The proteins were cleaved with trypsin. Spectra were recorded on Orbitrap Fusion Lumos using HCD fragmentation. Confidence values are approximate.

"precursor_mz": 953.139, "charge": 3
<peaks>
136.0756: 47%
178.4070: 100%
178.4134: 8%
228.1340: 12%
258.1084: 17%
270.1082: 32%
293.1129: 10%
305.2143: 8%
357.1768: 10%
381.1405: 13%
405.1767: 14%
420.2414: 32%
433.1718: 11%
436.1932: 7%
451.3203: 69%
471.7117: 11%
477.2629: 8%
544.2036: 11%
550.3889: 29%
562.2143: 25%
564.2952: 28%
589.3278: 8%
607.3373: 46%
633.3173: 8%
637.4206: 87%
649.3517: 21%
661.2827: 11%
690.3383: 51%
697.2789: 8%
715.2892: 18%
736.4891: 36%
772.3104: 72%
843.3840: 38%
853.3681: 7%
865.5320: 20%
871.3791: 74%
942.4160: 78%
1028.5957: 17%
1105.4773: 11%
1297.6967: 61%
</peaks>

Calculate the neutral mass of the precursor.
2856.395 Da, the result of (m/z minus 1.00728) times 3.

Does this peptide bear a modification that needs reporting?
Yes. On the peptide: a TMTpro tag on the N-terminus, trioxidation on C4 and a TMTpro tag on K21.

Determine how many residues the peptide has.
It has 21 residues.

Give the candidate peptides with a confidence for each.
(tmtpro)-DGSC(triox)GVAYVVQEPGDYEVSVK(tmtpro)
How sure: high

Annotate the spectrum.
y1 +K(tmtpro)	451.3203
y2 +V	550.3889
y3 +S	637.4206
y4 +V	736.4891
y5 +E	865.5320
y6 +Y	1028.5957
y9 +PGD	1297.6967
y9^2	649.3517
b1 +(tmtpro)-D	420.2414
b2 +G	477.2629
b3 +S	564.2952
b4 +C(triox)	715.2892
b5 +G	772.3104
b6 +V	871.3791
b7 +A	942.4160
b8 +Y	1105.4773
b4-H2O	697.2789
b6-H2O	853.3681
a6	843.3840
int(VQ)	228.1340
int(QE)	258.1084
int(PGD)	270.1082
int(YE)	293.1129
int(VQE)	357.1768
int(PGDY)	433.1718
int(PGDYE)	562.2143
int(PGDYEV)	661.2827
immonium Y	136.0756
cleaved tag	305.2143